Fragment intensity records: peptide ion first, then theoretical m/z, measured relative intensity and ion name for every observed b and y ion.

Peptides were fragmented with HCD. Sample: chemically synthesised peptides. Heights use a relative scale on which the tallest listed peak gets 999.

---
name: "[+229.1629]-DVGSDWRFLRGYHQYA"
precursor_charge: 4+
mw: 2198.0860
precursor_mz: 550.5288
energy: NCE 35
m_z: [253.118,345.197,381.177,444.266,487.932,499.590,501.287,506.939,523.267,561.293,588.319,606.979,649.666,703.346,759.904,841.436,909.966]
i: [160,110,10,50,20,70,40,20,20,70,30,749,350,999,10,30,10]
annotation: ["y2","b1","y3","b2","b10+++","y11+++","b3","b11+++","b7++","b12+++","b4","b13+++","b14+++","b5","b11++","b12++","b13++"]

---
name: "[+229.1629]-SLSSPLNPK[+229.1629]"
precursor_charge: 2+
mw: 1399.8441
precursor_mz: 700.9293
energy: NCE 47
m_z: [317.202,376.276,430.286,473.328,517.318,587.371,604.350,700.456,701.403,797.508,814.487,884.540,928.530,971.572]
i: [779,310,350,999,450,120,380,20,40,50,70,20,60,10]
annotation: ["b1","y1","b2","y2","b3","y3","b4","y4","b5","y5","b6","y6","b7","y7"]

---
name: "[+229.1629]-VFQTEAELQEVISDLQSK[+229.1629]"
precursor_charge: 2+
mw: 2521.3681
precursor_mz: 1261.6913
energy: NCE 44
m_z: [329.239,376.276,463.308,476.307,591.366,604.366,704.450,705.413,819.477,834.456,905.493,906.509,1019.593,1034.536,1118.662,1147.620,1275.678,1404.721]
i: [999,330,440,500,200,490,280,260,80,569,320,290,90,490,40,140,110,50]
annotation: ["b1","y1","y2","b2","y3","b3","y4","b4","y5","b5","b6","y6","y7","b7","y8","b8","b9","b10"]

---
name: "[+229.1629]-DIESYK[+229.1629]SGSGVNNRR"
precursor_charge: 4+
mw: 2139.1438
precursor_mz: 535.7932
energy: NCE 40
m_z: [175.119,223.135,345.197,358.202,401.718,430.228,458.281,473.744,489.606,518.616,559.306,561.631,587.324,597.842,599.325,641.358,656.018,669.869,674.356,713.385,715.396,733.905,741.896,777.421,791.430,837.419,841.942,905.473]
i: [856,71,856,71,71,71,642,214,71,500,214,143,999,714,928,285,785,285,714,214,71,143,571,285,143,143,71,214]
annotation: ["y1","y3++","b1","y6++","y7++","y8++","b2","y9++","y11+++","y12+++","y4","y13+++","b3","b6++","y14+++","b7++","b14+++","b8++","b4","b9++","y6","y11++","b10++","y12++","b11++","b5","y13++","b13++"]

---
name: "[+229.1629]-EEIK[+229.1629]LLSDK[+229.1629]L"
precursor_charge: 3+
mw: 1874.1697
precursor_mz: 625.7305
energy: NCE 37
m_z: [359.213,479.802,488.255,489.360,536.344,592.886,601.339,604.387,636.402,637.926,691.419,693.916,758.989,804.503,917.587,958.597,1071.681,1184.766,1386.824]
i: [270,380,340,879,420,470,130,140,140,230,450,999,220,340,160,20,20,20,20]
annotation: ["b1","b4++","b2","y2","b5++","b6++","b3","y3","b7++","y7++","y4","b8++","y9++","y5","y6","b4","b5","b6","b8"]

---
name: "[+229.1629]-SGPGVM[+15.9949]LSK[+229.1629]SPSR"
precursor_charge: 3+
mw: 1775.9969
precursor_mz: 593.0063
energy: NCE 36
m_z: [175.119,317.202,359.204,374.224,402.250,445.766,446.236,502.309,528.298,627.366,666.391,702.398,709.908,730.908,774.402,801.950,890.526,1003.610]
i: [999,437,312,375,250,125,125,375,749,874,125,125,250,500,624,250,250,125]
annotation: ["y1","b1","y3","b2","y5++","y6++","y4","y7++","b4","b5","b9++","y11++","b10++","y12++","b6","b12++","y6","y7"]

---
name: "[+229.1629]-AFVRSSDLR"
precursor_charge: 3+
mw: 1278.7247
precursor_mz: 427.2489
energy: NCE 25
m_z: [175.119,288.203,352.226,448.276,496.772,547.344,553.314,577.294]
i: [30,519,20,40,999,10,30,30]
annotation: ["y1","y2","b4++","b2","b7++","b3","b8++","y5"]